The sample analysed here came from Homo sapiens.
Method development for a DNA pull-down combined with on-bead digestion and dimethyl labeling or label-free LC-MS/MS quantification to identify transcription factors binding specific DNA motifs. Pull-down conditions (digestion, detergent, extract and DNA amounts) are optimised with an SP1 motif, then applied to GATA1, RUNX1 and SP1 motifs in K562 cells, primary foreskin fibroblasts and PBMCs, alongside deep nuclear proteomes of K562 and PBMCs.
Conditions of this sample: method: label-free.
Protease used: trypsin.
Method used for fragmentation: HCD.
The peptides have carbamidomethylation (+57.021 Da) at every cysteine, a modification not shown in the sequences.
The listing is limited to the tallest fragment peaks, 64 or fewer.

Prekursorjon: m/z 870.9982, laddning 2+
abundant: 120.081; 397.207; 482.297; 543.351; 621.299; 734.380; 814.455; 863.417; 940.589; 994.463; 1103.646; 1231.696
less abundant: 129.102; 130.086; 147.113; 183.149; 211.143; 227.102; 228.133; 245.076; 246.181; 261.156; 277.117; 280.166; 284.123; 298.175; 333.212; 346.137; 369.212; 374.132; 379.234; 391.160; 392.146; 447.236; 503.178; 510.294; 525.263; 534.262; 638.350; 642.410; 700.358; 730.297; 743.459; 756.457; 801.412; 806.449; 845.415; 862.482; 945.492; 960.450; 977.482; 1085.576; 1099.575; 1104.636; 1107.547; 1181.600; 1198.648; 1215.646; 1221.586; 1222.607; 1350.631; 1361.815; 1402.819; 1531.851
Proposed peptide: LPQ[Deamidated]GLQYALNVPISVK
Est. probability: 99%
Monoisotopic mass: 1739.9822 Da | Precursor error: -0.2 ppm | Matched intensity: 46% | Backbone bonds with an ion: 12 of 15 | Protein match: Zinc finger protein 148 (ZNF148, Q9UQR1) | Residues: 100-115 | Taxon: Homo sapiens | Observed mass: 1739.982 Da
Fragment assignments: 147.11 is y1, 246.18 is y2, 333.21 is y3, 543.35 is y5, 642.41 is y6, 756.46 is y7, 940.59 is y9, 1103.65 is y10, 1231.70 is y11, 814.46 is y15++, 211.14 is b2, 397.21 is b4, 510.29 is b5, 638.35 is b6, 801.41 is b7, 1099.58 is b10, 1198.65 is b11, 129.10 is y1-H2O, 130.09 is y1-NH3, 183.15 is a2, 369.21 is a4, 482.30 is a5, 862.48 is p-NH3++, 280.17 is int PIS-H2O, 284.12 is int PQ[Deamidated]G, 298.18 is int PIS, 525.26 is int PQ[Deamidated]GLQ
Probable second peptide in the scan: EDFENIMEISSWGGK, charge 2, m/z 871.39; its peaks: 245.08 is b2, 261.16 is y3, 392.15 is b3, 447.24 is y4, 621.30 is y6, 734.38 is y7, 994.46 is y9, 1107.55 is y10, 1221.59 is y11, 1350.63 is y12